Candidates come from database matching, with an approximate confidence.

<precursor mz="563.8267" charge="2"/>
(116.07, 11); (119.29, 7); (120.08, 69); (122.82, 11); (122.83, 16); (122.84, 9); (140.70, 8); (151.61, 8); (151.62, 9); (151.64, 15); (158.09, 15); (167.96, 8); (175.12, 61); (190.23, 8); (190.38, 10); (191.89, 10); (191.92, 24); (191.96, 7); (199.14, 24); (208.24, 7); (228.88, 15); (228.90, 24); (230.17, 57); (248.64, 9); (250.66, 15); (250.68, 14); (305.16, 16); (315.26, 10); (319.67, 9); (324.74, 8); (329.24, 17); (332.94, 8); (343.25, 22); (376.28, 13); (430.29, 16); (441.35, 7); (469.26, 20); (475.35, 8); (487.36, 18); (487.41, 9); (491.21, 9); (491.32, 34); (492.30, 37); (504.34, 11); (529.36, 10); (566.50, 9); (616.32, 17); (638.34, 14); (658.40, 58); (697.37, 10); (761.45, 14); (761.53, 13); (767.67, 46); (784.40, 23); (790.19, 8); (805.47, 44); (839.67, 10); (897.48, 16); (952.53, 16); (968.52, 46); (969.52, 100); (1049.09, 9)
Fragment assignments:
- 120.08: imm(F)
- 158.09: y1-NH3
- 175.12: y1
- 230.17: whole tag
- 305.16: y2-NH3
- 315.26: a1
- 343.25: b1
- 430.29: b2
- 469.26: y3
- 529.36: b3
- 658.40: b4
- 697.37: y5
- 784.40: y6
- 805.47: b5
- 952.53: b6
First choice: (+229.16)-LSVEFFR
Estimated probability: 98%
Modifications: a TMT 6/10/11-plex tag on the N-terminus | Molecular formula: C51[13C]4H84N11[15N]O13 | Share of listed intensity explained: 37% | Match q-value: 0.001 | Protein: Ribonuclease J (rnj, A0AAX0K2T1) | Precursor neutral mass: 1125.639 Da | Order not shown by the fragments: none

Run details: The biological source of the sample is Lacticaseibacillus rhamnosus. The enzyme used for digestion was trypsin. Fragmented by HCD.